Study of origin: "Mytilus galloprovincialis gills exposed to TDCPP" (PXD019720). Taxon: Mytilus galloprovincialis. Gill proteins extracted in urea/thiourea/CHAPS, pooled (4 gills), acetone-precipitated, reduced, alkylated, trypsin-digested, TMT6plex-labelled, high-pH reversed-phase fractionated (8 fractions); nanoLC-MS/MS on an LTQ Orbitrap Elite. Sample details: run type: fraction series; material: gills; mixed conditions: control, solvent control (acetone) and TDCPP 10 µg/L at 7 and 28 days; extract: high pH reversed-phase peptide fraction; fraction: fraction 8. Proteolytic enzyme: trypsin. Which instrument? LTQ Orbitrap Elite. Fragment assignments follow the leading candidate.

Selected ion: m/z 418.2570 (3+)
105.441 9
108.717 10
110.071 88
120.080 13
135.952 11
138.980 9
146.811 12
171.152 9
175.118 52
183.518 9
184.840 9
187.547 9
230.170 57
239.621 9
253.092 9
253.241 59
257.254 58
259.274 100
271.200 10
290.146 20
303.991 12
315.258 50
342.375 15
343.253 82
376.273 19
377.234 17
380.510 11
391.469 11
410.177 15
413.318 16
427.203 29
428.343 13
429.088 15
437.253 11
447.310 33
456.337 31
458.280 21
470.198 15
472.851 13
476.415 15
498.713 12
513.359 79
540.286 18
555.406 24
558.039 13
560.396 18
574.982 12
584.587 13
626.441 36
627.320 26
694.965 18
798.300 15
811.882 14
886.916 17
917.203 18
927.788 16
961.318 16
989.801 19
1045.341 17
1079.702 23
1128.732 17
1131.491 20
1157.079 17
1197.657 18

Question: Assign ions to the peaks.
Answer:
- 175.118: y1+ +R
- 290.146: y2+ +D
- 427.203: y3+ +H
- 540.286: y4+ +L
- 627.320: y5+ +S
- 343.253: b1+ +[TMT6plex]-I
- 456.337: b2+ +I
- 513.359: b3+ +G
- 626.441: b4+ +L
- 410.177: y3-NH3+
- 315.258: a1+
- 428.343: a2+
- 110.071: imm. H
- 230.170: tag ion

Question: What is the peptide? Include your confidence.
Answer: [TMT6plex]-IIGLSLHDR
How sure: 99%

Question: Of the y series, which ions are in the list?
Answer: y1, y2, y3, y4 and y5.